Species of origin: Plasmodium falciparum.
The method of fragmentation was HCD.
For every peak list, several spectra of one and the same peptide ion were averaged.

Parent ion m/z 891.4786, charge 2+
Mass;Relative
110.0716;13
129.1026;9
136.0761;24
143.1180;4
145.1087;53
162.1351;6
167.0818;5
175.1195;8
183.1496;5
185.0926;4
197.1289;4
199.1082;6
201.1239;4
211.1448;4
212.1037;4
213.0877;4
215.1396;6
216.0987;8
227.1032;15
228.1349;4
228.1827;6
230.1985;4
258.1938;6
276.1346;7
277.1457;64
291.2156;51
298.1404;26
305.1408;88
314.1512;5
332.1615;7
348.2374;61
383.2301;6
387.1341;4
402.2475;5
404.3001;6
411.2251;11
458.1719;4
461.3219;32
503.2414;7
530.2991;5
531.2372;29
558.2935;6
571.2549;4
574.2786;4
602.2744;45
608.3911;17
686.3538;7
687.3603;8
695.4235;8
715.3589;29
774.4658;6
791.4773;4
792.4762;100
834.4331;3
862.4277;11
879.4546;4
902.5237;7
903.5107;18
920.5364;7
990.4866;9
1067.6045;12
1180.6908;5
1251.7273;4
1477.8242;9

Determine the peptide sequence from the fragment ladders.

With a charge of 2+, the precursor at m/z 891.4786 amounts to 1780.943 Da as a neutral molecule.

y series (read from the C-terminus; start 19.018, water plus a proton):
y1 291.2156: +272.1978 = K(+144.10)
y2 348.2374: +57.0218 = G
y3 461.3219: +113.0845 = L/I
y4 608.3911: +147.0692 = F
y5 695.4235: +87.0324 = S
y6 792.4762: +97.0527 = P
y7 920.5364: +128.0602 = Q
y8 1067.6045: +147.0681 = F
y9 1180.6908: +113.0863 = L/I
y10 1251.7273: +71.0365 = A
y12 1477.8242: +226.0969 = a mass that would fit E + P
MH+ exceeds the last y ion by 304.13, corresponding to a mass that would fit C + G, after taking off the terminal +144.10

Beginning at a proton (1.007), read the b ions from the N-terminus:
b? 305.1408: +304.1335 = a mass that would fit C + G, after taking off the terminal +144.10
b? 531.2372: +226.0964 = a mass that would fit E + P
b? 602.2744: +71.0372 = A
b? 715.3589: +113.0845 = L/I
b? 862.4277: +147.0688 = F
b? 990.4866: +128.0589 = Q

From these steps alone: [304.1335][226.0964]ALFQPSFLGK[+144.1021]. L is written for L/I.

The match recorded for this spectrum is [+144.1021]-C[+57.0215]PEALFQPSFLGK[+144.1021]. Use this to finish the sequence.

304.1335: [+144.1021]-C[+57.0215], 304.133 by calculation
226.0964: PE, 226.095 by calculation
Calculated mass 1780.943 Da; observed 1780.943 Da.

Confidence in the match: 99%
Assignments: {"792.4762": "y(6)", "305.1408": "b(1)", "277.1457": "a(1)", "348.2374": "y(2)", "145.1087": "intact tag", "291.2156": "y(1)", "602.2744": "b(4)", "461.3219": "y(3)", "531.2372": "b(3)", "715.3589": "b(5)", "298.1404": "internal PEA", "903.5107": "y(7)-NH3", "608.3911": "y(4)", "227.1032": "internal PE", "1067.6045": "y(8)", "411.2251": "internal PEAL", "862.4277": "b(6)", "1477.8242": "y(12)", "990.4866": "b(7)", "695.4235": "y(5)", "687.3603": "a(5)", "902.5237": "y(7)-H2O", "503.2414": "a(3)", "332.1615": "internal PSF", "686.3538": "internal PEALFQ", "276.1346": "internal FQ", "920.5364": "y(7)", "774.4658": "y(6)-H2O", "199.1082": "internal PE-CO", "558.2935": "internal PEALF", "1180.6908": "y(9)", "314.1512": "internal PSF-H2O", "167.0818": "internal PS-H2O", "1251.7273": "y(10)", "185.0926": "internal PS", "574.2786": "a(4)", "834.4331": "a(6)"}